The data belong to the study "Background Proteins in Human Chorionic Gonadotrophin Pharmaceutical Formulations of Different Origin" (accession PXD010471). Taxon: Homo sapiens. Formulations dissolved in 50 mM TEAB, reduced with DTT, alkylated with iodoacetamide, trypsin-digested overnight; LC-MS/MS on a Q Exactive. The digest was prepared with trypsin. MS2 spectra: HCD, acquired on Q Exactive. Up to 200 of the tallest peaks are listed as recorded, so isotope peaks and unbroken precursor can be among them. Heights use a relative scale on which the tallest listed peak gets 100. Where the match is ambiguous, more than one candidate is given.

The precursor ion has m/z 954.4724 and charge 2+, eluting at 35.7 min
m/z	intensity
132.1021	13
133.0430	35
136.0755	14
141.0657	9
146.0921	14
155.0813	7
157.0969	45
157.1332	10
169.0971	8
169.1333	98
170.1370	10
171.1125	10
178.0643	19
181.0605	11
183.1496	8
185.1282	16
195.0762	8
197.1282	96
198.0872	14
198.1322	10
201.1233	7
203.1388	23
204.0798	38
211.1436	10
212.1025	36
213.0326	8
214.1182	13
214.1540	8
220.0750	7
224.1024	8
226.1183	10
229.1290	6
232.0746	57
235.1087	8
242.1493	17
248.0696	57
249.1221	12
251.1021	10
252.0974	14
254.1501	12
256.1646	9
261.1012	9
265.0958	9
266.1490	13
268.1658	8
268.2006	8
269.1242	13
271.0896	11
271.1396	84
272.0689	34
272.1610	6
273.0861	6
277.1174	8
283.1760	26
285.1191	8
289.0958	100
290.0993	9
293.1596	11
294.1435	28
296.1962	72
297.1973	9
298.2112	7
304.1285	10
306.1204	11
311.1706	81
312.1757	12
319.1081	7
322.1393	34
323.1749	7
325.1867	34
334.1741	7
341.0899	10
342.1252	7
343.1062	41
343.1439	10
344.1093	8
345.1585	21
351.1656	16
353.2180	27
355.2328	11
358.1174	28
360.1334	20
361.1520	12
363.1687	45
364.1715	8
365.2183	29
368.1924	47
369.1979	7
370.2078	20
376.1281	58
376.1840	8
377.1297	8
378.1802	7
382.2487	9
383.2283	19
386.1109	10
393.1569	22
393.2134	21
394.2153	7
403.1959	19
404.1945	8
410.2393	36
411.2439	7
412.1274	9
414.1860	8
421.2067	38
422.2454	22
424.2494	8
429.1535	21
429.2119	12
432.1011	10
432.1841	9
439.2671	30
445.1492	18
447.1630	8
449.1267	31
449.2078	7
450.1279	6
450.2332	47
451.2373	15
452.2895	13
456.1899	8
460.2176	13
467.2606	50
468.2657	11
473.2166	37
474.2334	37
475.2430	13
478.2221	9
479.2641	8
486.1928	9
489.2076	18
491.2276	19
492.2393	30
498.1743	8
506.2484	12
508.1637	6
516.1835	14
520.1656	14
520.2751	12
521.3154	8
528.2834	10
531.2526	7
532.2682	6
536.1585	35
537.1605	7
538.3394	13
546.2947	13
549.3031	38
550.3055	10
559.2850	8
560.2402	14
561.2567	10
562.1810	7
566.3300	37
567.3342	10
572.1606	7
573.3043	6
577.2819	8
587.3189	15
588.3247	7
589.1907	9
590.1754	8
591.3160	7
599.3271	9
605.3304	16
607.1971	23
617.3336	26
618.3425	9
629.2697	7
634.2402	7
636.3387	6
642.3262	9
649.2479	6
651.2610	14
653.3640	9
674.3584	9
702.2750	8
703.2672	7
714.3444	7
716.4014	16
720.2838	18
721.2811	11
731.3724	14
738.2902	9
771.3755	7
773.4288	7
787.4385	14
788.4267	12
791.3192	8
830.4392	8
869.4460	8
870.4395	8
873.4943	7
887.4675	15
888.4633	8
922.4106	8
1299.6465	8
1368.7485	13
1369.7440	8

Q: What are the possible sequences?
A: GVNPVVSYAVALSC[+57.0215]QC[+57.0215]AL (secure, 99%)

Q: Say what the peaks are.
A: 271.1396 (b3), 311.1706 (internal-VNP), 296.1962 (internal-PVV), 376.1281 (internal-SC[+57.0215]Q), 467.2606 (b5), 450.2332 (b5-NH3), 368.1924 (b4), 363.1687 (y3), 157.0969 (b2), 421.2067 (internal-VSYA), 549.3031 (b6-NH3), 566.3300 (b6), 473.2166 (y4-H2O), 410.2393 (internal-VNPV), 133.0430 (immonium C(cam)), 536.1585 (internal-SC[+57.0215]QC[+57.0215]), 322.1393 (internal-SYA), 449.1267 (internal-C[+57.0215]QC[+57.0215]), 439.2671 (a5), 358.1174 (internal-SC[+57.0215]Q-H2O), 203.1388 (y2), 345.1585 (y3-H2O), 360.1334 (internal-QC[+57.0215]A), 491.2276 (y4), 383.2283 (internal-PVVS), 720.2838 (y6-H2O), 242.1493 (internal-AVA), 185.1282 (y2-H2O), 351.1656 (b4-NH3), 451.2373 (b5-NH3 M+1), 887.4675 (b9), 651.2610 (y5), 136.0755 (immonium Y), 520.1656 (internal-C[+57.0215]QC[+57.0215]A), 132.1021 (y1), 546.2947 (internal-PVVSY), 254.1501 (internal-ALS-H2O), 312.1757 (internal-VNP M+1), 361.1520 (internal-LSC[+57.0215]), 468.2657 (b5 M+1), 721.2811 (y6-H2O M+1), 355.2328 (internal-AVAL), 304.1285 (internal-SYA-H2O), 567.3342 (b6 M+1), 550.3055 (b6-NH3 M+1), 343.1439 (internal-LSC[+57.0215]-H2O), 653.3640 (b7), 738.2902 (y6), 297.1973 (internal-PVV M+1), 377.1297 (internal-SC[+57.0215]Q M+1), 869.4460 (b9-H2O), 888.4633 (b9 M+1), 364.1715 (y3 M+1), 922.4106 (y8), 334.1741 (internal-YAV), 537.1605 (internal-SC[+57.0215]QC[+57.0215] M+1), 411.2439 (internal-VNPV M+1), 369.1979 (b4 M+1), 450.1279 (internal-C[+57.0215]QC[+57.0215] M+1), 636.3387 (b7-NH3), 272.1610 (internal-ALS)

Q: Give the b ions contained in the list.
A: b2, b3, b4, b5, b6, b7 and b9.